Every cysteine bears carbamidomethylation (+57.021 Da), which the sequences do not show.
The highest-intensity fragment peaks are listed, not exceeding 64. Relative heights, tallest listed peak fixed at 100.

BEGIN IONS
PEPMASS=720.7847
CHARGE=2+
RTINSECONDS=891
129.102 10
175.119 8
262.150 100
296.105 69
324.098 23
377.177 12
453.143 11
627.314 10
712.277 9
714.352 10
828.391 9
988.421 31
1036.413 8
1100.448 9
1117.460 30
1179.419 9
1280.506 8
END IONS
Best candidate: CYECNSHIDSR (almost certain)
Monoisotopic mass: 1439.5558 Da
Matched intensity: 93%
Backbone bonds with an ion: 8 of 10
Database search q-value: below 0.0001
Protein match: Protein sleepless (A0A7M6UV42)
Taxon: Nasonia vitripennis
Measured neutral mass: 1439.555 Da
Order taken from the database: C1-Y2, H7-I8
Peaks accounted for: 175.119 y1 | 262.150 y2 | 377.177 y3 | 627.314 y5 | 714.352 y6 | 828.391 y7 | 988.421 y8 | 1117.460 y9 | 324.098 b2 | 453.143 b3 | 1179.419 b9 | 1100.448 y9-NH3 | 296.105 a2 | 712.277 precursor-NH3++

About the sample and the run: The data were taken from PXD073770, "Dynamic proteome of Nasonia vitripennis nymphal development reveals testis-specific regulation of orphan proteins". The sample comes from Nasonia vitripennis. Proteolytic enzyme: trypsin. Spectra were acquired on Q Exactive HF.